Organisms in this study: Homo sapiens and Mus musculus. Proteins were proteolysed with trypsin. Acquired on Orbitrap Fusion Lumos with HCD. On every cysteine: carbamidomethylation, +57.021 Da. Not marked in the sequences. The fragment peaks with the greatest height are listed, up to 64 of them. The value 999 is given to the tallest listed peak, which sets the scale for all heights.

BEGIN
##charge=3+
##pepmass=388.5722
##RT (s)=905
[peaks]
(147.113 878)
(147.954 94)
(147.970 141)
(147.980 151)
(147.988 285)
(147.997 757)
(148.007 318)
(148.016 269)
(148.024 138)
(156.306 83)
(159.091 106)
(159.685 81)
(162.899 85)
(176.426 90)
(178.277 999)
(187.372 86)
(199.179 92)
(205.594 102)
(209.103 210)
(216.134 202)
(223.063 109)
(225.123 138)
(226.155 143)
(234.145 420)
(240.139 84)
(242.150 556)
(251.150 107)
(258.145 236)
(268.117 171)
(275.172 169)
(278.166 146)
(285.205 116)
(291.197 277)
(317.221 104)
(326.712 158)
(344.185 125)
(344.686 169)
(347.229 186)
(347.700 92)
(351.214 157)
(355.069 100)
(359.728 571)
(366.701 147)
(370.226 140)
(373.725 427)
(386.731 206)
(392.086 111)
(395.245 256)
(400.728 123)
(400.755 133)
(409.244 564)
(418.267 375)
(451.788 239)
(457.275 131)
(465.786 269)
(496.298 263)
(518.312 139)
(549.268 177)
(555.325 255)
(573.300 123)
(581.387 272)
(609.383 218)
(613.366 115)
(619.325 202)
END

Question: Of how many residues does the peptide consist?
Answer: Residue count: 10.

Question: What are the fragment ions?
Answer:
- y1+, 147.113
- y2+, 234.145
- y3+, 347.229
- y4+, 418.267
- y5+, 555.325
- y5++, 278.166
- b2+, 285.205
- b4+, 496.298
- b5+, 609.383
- b6++, 373.725
- b7++, 409.244
- b8++, 465.786
- y2-H2O+, 216.134
- b4-NH3++, 240.139
- b7-NH3++, 400.728
- b8-NH3++, 457.275
- a5+, 581.387

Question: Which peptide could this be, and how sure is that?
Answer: RKPNLHALSK, confident, 99%

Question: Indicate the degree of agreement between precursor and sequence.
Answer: The mass error is +1.1 ppm, as the calculated m/z is 388.5718.